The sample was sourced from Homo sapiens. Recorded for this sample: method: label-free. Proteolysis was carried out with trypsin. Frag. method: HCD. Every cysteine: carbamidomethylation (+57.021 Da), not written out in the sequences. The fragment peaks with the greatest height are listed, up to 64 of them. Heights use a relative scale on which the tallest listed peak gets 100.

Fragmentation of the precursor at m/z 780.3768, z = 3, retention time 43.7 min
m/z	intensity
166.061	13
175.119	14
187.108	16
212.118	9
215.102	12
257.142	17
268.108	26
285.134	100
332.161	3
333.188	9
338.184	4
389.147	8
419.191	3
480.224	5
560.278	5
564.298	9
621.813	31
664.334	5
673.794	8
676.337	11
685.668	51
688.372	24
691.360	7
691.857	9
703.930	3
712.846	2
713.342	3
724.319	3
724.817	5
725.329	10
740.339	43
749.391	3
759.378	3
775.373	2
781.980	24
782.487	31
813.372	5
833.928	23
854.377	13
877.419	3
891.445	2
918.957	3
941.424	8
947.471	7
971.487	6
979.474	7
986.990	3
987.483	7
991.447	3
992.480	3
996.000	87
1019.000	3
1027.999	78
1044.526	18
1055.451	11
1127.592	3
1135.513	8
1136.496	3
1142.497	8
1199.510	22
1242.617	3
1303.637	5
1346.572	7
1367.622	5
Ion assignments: 175.119 -> y(1) | 688.372 -> y(8) | 971.487 -> y(11) | 1127.592 -> y(12) | 564.298 -> y(12)++ | 1242.617 -> y(13) | 621.813 -> y(13)++ | 833.928 -> y(17)++ | 979.474 -> y(20)++ | 1027.999 -> y(21)++ | 685.668 -> y(21)+++ | 285.134 -> b(2) | 947.471 -> y(20)-CH4SO++ | 996.000 -> y(21)-CH4SO++ | 1019.000 -> y(21)-H2O++ | 257.142 -> a(2) | 389.147 -> PGSM(ox) internal
Peptide matches:
- FHPGSM(ox)PVIDDRPADAGSGAGLR: 90%
Mods: oxidation on M6 | Formula: C99H155N31O33S | Calculated mass: 2338.1124 Da | Source protein: Msx2-interacting protein (SPEN, Q96T58) | Protein positions: 2785-2807 | Measured neutral mass: 2338.109 Da